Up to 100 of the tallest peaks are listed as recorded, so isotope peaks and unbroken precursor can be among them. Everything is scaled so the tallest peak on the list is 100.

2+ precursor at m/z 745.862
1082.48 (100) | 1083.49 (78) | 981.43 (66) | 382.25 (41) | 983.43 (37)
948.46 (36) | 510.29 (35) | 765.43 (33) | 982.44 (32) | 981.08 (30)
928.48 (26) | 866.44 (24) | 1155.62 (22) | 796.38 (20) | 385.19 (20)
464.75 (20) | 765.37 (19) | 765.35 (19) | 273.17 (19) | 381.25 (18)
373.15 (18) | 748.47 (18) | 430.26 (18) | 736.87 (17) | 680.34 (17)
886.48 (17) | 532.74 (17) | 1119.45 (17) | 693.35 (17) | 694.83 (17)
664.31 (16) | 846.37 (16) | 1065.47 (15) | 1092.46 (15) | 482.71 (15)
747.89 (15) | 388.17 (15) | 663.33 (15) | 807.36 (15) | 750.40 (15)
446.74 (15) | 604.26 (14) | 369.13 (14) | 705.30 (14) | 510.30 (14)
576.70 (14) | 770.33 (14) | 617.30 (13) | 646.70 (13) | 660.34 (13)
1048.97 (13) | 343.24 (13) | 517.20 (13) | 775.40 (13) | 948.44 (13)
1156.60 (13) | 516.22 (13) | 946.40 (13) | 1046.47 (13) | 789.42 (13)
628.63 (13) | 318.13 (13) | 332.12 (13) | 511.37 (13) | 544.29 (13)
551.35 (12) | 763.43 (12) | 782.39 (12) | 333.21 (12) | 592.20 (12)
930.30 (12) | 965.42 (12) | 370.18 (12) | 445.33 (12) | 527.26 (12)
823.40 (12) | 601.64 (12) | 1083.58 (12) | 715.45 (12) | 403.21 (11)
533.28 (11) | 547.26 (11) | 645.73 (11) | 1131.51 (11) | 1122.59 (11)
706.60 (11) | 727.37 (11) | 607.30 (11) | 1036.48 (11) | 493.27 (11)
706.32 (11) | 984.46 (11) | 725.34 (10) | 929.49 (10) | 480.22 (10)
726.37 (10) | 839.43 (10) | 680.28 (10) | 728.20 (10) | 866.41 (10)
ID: [Gln->pyro-Glu]-QLAITDTSFQMPR
Est. probability: 0.99
Could also be: n/a
Mods: cyclisation to pyroglutamate on the N-terminus
Intensity explained: 25%
Bond coverage: 5 of 12
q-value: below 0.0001
Neutral mass: 1489.709 Da
Order taken from the database: Q1-I4, S8-Q10, M11-R13
Fragment assignments:
403.21: y3
765.37: y6
866.41: y7
981.43: y8
1082.48: y9
510.29: b5
726.37: b7
482.71: y8-NH3^2+
1065.47: y9-NH3
532.74: y9-H2O^2+
607.30: b6-H2O
796.38: b8-NH3
736.87: p-H2O^2+
318.13: int. TDT
1083.49: y9 iso1

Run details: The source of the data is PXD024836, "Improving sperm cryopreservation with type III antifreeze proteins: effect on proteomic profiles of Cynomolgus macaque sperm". Sample conditions: organism: Macaca fascicularis; material: sperm. Digested with trypsin. Mass spectrometer used: timsTOF Pro.